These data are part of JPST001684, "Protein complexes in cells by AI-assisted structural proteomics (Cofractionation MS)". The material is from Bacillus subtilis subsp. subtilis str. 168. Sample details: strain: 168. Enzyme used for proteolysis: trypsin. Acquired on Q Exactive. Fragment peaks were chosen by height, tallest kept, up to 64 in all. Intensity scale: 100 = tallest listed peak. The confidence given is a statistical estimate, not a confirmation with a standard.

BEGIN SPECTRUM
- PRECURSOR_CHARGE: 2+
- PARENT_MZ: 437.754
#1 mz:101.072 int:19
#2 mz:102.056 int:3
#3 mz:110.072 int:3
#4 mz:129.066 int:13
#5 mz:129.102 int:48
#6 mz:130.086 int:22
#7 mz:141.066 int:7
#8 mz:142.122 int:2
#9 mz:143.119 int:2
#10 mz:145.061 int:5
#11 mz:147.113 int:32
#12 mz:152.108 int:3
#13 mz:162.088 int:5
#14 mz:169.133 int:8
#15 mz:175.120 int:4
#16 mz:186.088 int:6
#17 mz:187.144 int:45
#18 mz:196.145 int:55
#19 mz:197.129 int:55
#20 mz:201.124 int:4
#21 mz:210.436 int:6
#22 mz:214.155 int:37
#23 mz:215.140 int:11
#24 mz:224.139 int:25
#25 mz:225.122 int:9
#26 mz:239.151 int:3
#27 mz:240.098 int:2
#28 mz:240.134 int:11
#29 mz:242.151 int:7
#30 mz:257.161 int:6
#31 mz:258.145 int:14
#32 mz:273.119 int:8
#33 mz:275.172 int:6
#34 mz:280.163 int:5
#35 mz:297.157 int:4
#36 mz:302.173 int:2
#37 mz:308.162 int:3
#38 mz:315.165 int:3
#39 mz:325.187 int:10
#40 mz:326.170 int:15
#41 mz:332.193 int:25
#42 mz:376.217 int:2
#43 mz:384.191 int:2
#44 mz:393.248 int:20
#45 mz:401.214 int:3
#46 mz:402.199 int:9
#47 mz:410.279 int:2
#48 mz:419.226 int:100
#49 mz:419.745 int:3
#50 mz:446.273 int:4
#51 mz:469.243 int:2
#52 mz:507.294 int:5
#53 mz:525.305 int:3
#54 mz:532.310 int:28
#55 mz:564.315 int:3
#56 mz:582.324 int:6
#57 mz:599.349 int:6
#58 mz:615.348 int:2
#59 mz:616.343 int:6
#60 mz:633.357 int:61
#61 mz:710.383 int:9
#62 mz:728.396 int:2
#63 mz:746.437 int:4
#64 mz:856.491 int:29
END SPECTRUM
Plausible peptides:
1) QLTLSGQK (confidence 99%)
Formula: C37H67N11O13
Theoretical neutral mass: 873.4920 Da
Share of listed intensity explained: 74%
Backbone bonds with an ion: 7 of 7
Protein: Sucrose-6-phosphate hydrolase (sacA, P07819)
Neutral mass: 873.493 Da
Fragment ions:
- y4, 419.226
- y6, 633.357
- internal LT-18, 197.129
- y1-18, 129.102
- internal LT-28, 187.144
- a2, 214.155
- y1, 147.113
- y5, 532.310
- b2-18, 224.139
- y3, 332.193
- y1-17, 130.086
- a1, 101.072
- b3-17, 326.170
- y2-17, 258.145
- internal LT, 215.140
- b3-18, 325.187
- b2-17, 225.122
- y4-17, 402.199
- b7-18, 710.383
- internal SGQ, 273.119
- b2, 242.151
- y2-18, 257.161
- y2, 275.172
- b6-18, 582.324
- internal GQ, 186.088
- internal SG, 145.061
- y7, 746.437
- internal LS, 201.124
- b5-18, 525.305
- y3-17, 315.165
- y4-18, 401.214
- y6-18, 615.348
- b7, 728.396
- internal TLS, 302.173